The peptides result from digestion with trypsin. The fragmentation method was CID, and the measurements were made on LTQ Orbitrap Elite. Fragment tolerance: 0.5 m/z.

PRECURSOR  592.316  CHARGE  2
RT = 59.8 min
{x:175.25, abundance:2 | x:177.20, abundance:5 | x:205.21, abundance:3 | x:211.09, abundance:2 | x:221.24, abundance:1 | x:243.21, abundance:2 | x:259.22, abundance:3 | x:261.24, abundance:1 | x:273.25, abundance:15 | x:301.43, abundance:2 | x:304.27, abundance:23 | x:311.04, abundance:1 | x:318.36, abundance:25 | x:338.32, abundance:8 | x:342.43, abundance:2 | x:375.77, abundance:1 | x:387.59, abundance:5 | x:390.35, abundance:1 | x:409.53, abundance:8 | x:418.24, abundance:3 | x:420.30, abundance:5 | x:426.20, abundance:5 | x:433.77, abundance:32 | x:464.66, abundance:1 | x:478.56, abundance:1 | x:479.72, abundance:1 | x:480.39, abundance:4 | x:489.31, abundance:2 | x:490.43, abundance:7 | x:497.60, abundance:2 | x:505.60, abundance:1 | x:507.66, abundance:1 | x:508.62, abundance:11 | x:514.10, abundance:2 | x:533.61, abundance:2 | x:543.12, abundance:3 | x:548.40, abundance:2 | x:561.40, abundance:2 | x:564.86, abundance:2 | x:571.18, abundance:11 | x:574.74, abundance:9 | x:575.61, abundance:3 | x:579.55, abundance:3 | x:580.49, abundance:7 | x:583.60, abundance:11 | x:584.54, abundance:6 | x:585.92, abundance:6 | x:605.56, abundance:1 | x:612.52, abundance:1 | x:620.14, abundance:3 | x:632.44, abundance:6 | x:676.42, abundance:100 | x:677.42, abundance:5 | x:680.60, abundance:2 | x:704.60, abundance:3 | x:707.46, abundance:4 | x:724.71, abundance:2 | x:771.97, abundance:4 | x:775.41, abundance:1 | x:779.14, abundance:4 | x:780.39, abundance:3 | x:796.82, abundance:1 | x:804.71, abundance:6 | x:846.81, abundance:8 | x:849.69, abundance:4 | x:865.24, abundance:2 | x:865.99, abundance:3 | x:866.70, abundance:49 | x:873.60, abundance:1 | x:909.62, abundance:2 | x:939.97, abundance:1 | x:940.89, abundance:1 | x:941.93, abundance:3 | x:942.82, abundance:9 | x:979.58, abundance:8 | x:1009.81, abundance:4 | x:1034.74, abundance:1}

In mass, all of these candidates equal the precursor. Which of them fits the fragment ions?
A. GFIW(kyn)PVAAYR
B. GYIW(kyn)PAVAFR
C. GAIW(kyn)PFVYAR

Chosen: A (GFIW(kyn)PVAAYR). b and y ions matched to peaks: 18 for A, 4 for B and 7 for C.

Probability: 90%
Ion assignments: y1 175.25, a2 177.20, b2 205.21, b3 318.36, y2 338.32, y3 409.53, y7 2+ 433.77, b4 508.62, y5 579.55, parent-H2O 2+ 583.60, y6 676.42, y6 iso1 677.42, b6 704.60, b8 846.81, y7-NH3 849.69, y7 866.70, y8 979.58, b9 1009.81